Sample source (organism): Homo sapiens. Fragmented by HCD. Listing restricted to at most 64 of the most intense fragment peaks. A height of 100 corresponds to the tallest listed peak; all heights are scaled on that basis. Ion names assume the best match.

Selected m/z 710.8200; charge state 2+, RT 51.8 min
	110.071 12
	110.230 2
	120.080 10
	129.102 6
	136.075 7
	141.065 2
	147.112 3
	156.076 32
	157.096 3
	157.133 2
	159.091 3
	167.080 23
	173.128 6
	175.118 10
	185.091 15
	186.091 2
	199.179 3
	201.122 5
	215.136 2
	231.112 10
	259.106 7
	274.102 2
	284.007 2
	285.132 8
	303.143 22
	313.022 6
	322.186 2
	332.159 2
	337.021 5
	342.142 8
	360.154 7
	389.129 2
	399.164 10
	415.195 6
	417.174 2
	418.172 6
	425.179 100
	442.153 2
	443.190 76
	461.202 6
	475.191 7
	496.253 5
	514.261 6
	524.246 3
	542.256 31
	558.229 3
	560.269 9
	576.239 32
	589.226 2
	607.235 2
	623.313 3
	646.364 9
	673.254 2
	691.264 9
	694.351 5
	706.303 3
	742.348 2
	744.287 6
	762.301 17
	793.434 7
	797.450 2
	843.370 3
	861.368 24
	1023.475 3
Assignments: 156.076 is y1 +H, 303.143 is y2 +F, 418.172 is y3 +D, 475.191 is y4 +G, 576.239 is y5 +T, 691.264 is y6 +D, 762.301 is y7 +A, 861.368 is y8 +V, 259.106 is b2 +[Gln->pyro-Glu]-QF, 360.154 is b3 +T, 461.202 is b4 +T, 560.269 is b5 +V, 285.132 is y2-18, 558.229 is y5-18, 673.254 is y6-18, 744.287 is y7-18, 342.142 is b3-18, 443.190 is b4-18, 542.256 is b5-18, 231.112 is a2, 332.159 is a3, 173.128 is int TV-28, 201.122 is int TV, 274.102 is int DTG, 389.129 is int DTGD, 110.071 is imm(H), 120.080 is imm(F)
Match: [Gln->pyro-Glu]-QFTTVVADTGDFH - very strong, 99%
Modifications: cyclisation to pyroglutamate on the N-terminus
Formula: C64H89N15O22
Monoisotopic mass: 1419.6307 Da
Error: -3.7 ppm
Explained intensity: 57%
Bonds covered: 11 of 12
Protein: Transaldolase (TALDO1, P37837)
Taxon: Homo sapiens
Order not fixed by the main ion series: Q1-F2